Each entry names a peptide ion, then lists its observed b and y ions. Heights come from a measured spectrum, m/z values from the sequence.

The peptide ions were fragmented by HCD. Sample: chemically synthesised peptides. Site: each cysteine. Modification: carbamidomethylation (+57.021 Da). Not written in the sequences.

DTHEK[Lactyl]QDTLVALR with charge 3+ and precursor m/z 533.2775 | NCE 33
#1 175.12/32 [y1]
#2 217.08/7 [b2]
#3 229.66/2 [y4²⁺]
#4 288.20/10 [y2]
#5 342.15/4 [b5²⁺]
#6 354.14/8 [b3]
#7 359.24/50 [y3]
#8 406.18/8 [b6²⁺]
#9 458.31/100 [y4]
#10 463.70/3 [b7²⁺]
#11 483.18/15 [b4]
#12 514.22/10 [b8²⁺]
#13 571.39/44 [y5]
#14 672.44/14 [y6]
#15 683.30/25 [b5]
#16 691.38/2 [y11²⁺]
#17 787.47/13 [y7]
#18 811.36/15 [b6]
#19 926.39/13 [b7]
#20 1027.43/10 [b8]
#21 1140.52/2 [b9]

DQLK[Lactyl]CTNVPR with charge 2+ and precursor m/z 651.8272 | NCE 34
#1 175.12/62 [y1]
#2 244.09/11 [b2]
#3 272.17/100 [y2]
#4 371.24/13 [y3]
#5 485.28/26 [y4]
#6 586.33/46 [y5]

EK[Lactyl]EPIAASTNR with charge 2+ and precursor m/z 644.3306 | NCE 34
#1 175.12/9 [y1]
#2 289.16/1 [y2]
#3 310.16/1 [y6²⁺]
#4 330.17/17 [b2]
#5 390.21/3 [y3]
#6 415.23/9 [y8²⁺]
#7 459.21/10 [b3]
#8 477.24/12 [y4]
#9 548.28/19 [y5]
#10 619.32/40 [y6]
#11 732.40/9 [y7]
#12 829.45/100 [y8]
#13 958.50/32 [y9]

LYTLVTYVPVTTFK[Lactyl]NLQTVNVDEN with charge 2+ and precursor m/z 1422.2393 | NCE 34
#1 133.06/40 [y1]
#2 262.10/12 [y2]
#3 277.15/54 [b2]
#4 377.13/27 [y3]
#5 378.20/100 [b3]
#6 476.20/14 [y4]
#7 491.29/26 [b4]
#8 590.24/24 [y5]
#9 590.35/20 [b5]
#10 691.40/15 [b6]
#11 854.47/20 [b7]
#12 1184.64/16 [b20²⁺]

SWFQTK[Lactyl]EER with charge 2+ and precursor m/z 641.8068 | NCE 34
#1 175.12/26 [y1]
#2 274.12/56 [b2]
#3 304.16/12 [y2]
#4 421.19/3 [b3]
#5 433.20/8 [y3]
#6 505.25/1 [y7²⁺]
#7 633.32/15 [y4]
#8 734.37/45 [y5]
#9 862.43/42 [y6]
#10 1009.49/100 [y7]

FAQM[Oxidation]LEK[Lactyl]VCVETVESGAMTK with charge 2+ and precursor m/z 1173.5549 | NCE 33
#1 147.11/38 [y1]
#2 248.16/57 [y2]
#3 347.17/67 [b3]
#4 379.20/60 [y3]
#5 494.21/61 [b4]
#6 507.26/33 [y5]
#7 576.28/26 [y11²⁺]
#8 594.29/94 [y6]
#9 607.29/26 [b5]
#10 723.33/100 [y7]
#11 736.33/37 [b6]
#12 923.45/61 [y9]
#13 1052.49/53 [y10]
#14 1151.56/40 [y11]

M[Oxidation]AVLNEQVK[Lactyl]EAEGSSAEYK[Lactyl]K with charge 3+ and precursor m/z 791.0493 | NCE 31
#1 147.11/16 [y1]
#2 219.08/12 [b2]
#3 318.15/30 [b3]
#4 347.23/26 [y2]
#5 399.21/1 [y6²⁺]
#6 431.23/4 [b4]
#7 510.29/21 [y3]
#8 535.75/1 [y9²⁺]
#9 545.28/100 [b5]
#10 551.28/19 [b9²⁺]
#11 615.81/7 [b10²⁺]
#12 639.33/8 [y4]
#13 651.32/1 [b11²⁺]
#14 674.32/14 [b6]
#15 710.37/15 [y5]
#16 735.85/2 [y12²⁺]
#17 797.40/12 [y6]
#18 802.38/18 [b7]
#19 884.44/24 [y7]
#20 901.44/24 [b8]
#21 941.46/48 [y8]
#22 1027.50/2 [y17²⁺]
#23 1070.50/26 [y9]
#24 1101.56/10 [b9]
#25 1141.54/19 [y10]
#26 1230.60/1 [b10]
#27 1270.58/24 [y11]
#28 1430.68/2 [b12]
#29 1470.70/2 [y12]
#30 1569.76/3 [y13]